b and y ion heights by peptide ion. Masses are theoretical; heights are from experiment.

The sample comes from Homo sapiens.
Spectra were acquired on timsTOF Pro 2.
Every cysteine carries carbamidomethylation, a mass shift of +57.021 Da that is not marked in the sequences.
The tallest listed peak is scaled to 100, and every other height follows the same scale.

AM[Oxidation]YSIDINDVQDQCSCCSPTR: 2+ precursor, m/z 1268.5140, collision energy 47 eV
373.219 53 y3
382.143 51 b3
460.251 72 y4
582.259 25 b5
620.282 11 y5
810.370 11 b7
924.413 28 b8
1027.375 11 y8
1039.440 13 b9
1138.509 60 b10
1155.434 11 y9
1266.567 11 b11
1270.461 100 y10
1398.520 34 y11
1497.588 32 y12
1509.653 11 b13

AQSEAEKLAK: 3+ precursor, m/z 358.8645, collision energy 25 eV
287.135 100 b3
331.234 42 y3
588.372 33 y5
659.409 40 y6
875.483 10 y8

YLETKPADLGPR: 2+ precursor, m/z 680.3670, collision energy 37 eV
277.155 23 b2
406.197 11 b3
442.277 61 y4
507.245 41 b4
557.304 30 y5
628.341 57 y6
725.394 100 y7
732.393 42 b6
853.489 33 y8
918.457 23 b8
954.537 9 y9
1083.579 21 y10

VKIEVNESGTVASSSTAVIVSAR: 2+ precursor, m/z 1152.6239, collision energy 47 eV
333.188 59 y3
341.255 27 b3
432.257 27 y4
470.297 47 b4
545.341 26 y5
569.366 27 b5
644.409 16 y6
683.409 48 b6
812.451 12 b7
1057.552 100 b10
1077.590 15 y11
1148.627 38 y12
1156.621 33 b11
1227.658 75 b12
1247.695 12 y13
1401.722 27 b14
1405.765 12 y15
1492.797 12 y16
1621.839 56 y17

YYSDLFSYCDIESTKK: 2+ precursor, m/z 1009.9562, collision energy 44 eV
414.166 13 b3
463.287 53 y4
529.193 13 b4
592.330 100 y5
642.277 47 b5
705.414 13 y6
789.345 62 b6
980.472 13 y8
1143.535 29 y9
1199.471 32 b9
1230.567 13 y10
1377.635 27 y11
1692.779 13 y14